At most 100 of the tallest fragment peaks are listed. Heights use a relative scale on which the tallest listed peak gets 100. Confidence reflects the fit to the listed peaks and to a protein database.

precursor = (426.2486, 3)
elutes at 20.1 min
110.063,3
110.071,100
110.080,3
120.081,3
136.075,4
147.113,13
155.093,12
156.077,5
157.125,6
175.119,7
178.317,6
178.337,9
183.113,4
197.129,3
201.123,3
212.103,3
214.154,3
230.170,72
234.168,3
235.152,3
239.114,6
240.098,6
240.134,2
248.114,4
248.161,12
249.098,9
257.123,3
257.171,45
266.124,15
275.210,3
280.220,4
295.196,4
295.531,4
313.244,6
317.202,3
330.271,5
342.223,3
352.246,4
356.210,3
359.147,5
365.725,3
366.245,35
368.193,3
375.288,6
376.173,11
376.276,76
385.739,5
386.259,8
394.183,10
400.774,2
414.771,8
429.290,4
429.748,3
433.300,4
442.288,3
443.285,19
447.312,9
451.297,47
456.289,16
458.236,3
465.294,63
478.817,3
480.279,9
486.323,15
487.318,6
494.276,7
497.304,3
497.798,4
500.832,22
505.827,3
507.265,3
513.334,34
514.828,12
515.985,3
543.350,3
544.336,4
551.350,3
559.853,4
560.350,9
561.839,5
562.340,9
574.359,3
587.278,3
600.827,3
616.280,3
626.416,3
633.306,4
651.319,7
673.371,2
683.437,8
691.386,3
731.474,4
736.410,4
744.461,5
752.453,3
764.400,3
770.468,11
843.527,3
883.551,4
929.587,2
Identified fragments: 376.276 is y1 +K[+229.1629], 513.334 is y2 +H, 257.171 is y2(2+), 626.416 is y3 +L, 683.437 is y4 +G, 342.223 is y4(2+), 770.468 is y5 +S, 385.739 is y5(2+), 883.551 is y6 +L, 442.288 is y6(2+), 266.124 is b2 +HQ, 394.183 is b3 +Q, 507.265 is b4 +L, 651.319 is b6 +SG, 764.400 is b7 +L, 752.453 is y5-H2O, 497.304 is y7-H2O(2+), 497.798 is y7-NH3(2+), 248.114 is b2-H2O, 249.098 is b2-NH3, 376.173 is b3-H2O, 633.306 is b6-H2O, 736.410 is a7, 110.071 is immonium H, 230.170 is intact tag
Candidate sequences: {"HQQLSGLHK[+229.1629]": "99%"}
Modified residues: a TMT 6/10/11-plex tag on K9 | Bond coverage: 7 of 8 | Protein: RNA-binding protein 10 (RBM10, P98175) | Protein positions: 777-785 | Protein's organism: Homo sapiens | Order not shown by the fragments: H1-Q2

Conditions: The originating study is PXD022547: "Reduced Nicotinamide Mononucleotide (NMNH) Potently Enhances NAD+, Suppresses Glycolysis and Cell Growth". The sample was obtained from Homo sapiens. The sample: material: cultured cells. Proteolysis: trypsin. How were the spectra acquired? On Orbitrap Fusion Lumos, using HCD.